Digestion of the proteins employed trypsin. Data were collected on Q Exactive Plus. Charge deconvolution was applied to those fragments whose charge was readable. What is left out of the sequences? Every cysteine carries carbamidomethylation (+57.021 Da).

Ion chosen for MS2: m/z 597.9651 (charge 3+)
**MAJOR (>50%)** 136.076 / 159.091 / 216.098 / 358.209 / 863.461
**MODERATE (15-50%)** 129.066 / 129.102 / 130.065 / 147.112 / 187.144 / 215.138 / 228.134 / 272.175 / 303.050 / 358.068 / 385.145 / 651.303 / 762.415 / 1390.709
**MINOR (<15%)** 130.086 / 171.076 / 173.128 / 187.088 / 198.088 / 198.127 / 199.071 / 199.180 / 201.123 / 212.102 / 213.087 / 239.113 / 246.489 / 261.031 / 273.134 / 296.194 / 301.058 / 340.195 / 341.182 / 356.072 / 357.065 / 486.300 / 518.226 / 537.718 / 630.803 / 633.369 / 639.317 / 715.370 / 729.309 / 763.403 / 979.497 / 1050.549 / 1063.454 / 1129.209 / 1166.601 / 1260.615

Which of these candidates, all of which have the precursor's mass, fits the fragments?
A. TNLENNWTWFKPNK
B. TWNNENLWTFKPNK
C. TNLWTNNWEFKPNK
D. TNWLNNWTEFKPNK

Candidate D. Matched b and y fragment ions: 5 for A, 5 for B, 7 for C and 9 for D.

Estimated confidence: 99%
Peak identities: 147.11 y1, 358.21 y3, 486.30 y4, 633.37 y5, 762.42 y6, 863.46 y7, 639.32 y10(2+), 1390.71 y11, 216.10 b2, 129.10 y1-18, 130.09 y1-17, 340.20 y3-18, 341.18 y3-17, 630.80 y10-17(2+), 198.09 b2-18, 199.07 b2-17, 212.10 internal PN, 228.13 internal LN, 159.09 imm. W